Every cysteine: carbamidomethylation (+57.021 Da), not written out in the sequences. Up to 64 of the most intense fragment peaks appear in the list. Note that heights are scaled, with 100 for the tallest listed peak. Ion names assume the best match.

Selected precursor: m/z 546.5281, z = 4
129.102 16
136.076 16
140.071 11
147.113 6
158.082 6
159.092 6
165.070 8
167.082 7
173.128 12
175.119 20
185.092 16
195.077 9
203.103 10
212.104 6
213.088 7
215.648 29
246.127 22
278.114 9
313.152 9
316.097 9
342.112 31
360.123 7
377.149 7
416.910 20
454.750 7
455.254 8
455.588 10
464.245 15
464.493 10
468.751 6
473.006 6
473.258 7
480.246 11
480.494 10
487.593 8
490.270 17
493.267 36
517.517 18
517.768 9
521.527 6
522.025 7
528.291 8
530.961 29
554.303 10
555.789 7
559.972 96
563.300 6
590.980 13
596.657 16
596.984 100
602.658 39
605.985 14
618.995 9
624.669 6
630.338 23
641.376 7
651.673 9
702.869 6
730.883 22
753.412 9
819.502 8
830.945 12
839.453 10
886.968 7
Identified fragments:
| m/z | ion |
|---|---|
| 175.12 | y1 +R |
| 215.65 | y3++ +RV |
| 454.75 | y7++ |
| 490.27 | y8++ +A |
| 416.91 | y10+++ +RL |
| 455.25 | y11+++ +D |
| 493.27 | y12+++ +N |
| 530.96 | y13+++ +L |
| 839.45 | y14++ +S |
| 559.97 | y14+++ |
| 602.66 | y15+++ +Q |
| 651.67 | y16+++ +M[Oxidation] |
| 528.29 | y4-NH3 |
| 641.38 | y5-NH3 |
| 730.88 | y12-NH3++ |
| 830.95 | y14-NH3++ |
| 213.09 | b2-H2O |
| 360.12 | b3-H2O |
| 203.10 | a2 |
| 377.15 | internal-TM[Oxidation]Q |
| 136.08 | imm. Y |
| 455.59 | y11+++ iso1 |
Likeliest peptide: ETM[Oxidation]QSLNDRLASYLDRVR (very strong)
Calculated monoisotopic mass: 2182.0801 Da; Precursor error: +1.5 ppm; Bond coverage: 11 of 17; From protein: Keratin, type I cytoskeletal 18 (KRT18, P05783); Taxon: Homo sapiens; Measured neutral mass: 2182.083 Da

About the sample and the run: The sample was obtained from Homo sapiens. Sample conditions: clinical group: histologically normal; time: fetal; material: ovary; extract: basic reversed-phase peptide fractionation; method: basic reversed-phase fractionation, LTQ Orbitrap Elite; fraction: 01. The proteins underwent trypsin digestion. Frag. method: HCD.